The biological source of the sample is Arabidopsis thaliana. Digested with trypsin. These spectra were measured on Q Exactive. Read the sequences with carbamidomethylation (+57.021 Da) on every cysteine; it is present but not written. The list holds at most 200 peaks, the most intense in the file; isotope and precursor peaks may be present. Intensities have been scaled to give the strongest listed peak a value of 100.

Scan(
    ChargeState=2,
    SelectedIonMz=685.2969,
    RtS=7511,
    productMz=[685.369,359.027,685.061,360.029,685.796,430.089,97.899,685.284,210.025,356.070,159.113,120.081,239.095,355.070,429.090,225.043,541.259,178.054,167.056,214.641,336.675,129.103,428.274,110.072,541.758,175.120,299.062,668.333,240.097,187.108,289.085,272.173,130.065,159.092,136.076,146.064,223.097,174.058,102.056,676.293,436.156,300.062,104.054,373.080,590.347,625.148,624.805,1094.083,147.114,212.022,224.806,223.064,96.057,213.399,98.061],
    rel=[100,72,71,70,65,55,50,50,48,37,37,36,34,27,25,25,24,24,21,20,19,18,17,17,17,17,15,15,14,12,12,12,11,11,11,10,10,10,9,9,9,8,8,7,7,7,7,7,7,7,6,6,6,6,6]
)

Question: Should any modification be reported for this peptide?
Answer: Yes, as follows: acetylation on the N-terminus.

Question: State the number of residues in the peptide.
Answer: It has 10 residues.

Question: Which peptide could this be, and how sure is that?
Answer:
1. [Acetyl]-MDFFDEDRPR, near certain

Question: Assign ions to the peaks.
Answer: 102.056 -> imm E, 104.054 -> imm M, 120.081 -> imm F, 146.064 -> a1, 174.058 -> b1, 175.120 -> y1, 272.173 -> y2, 289.085 -> b2, 336.675 -> y5^2+, 428.274 -> y3, 436.156 -> b3, 541.259 -> y8^2+, 541.758 -> y8^2+ M+1, 676.293 -> p-H2O^2+

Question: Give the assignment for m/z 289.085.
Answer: The annotation at m/z 289.085 is b2, which stands for the first 2 residues (MD), charge 1+.

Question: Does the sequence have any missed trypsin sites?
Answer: None.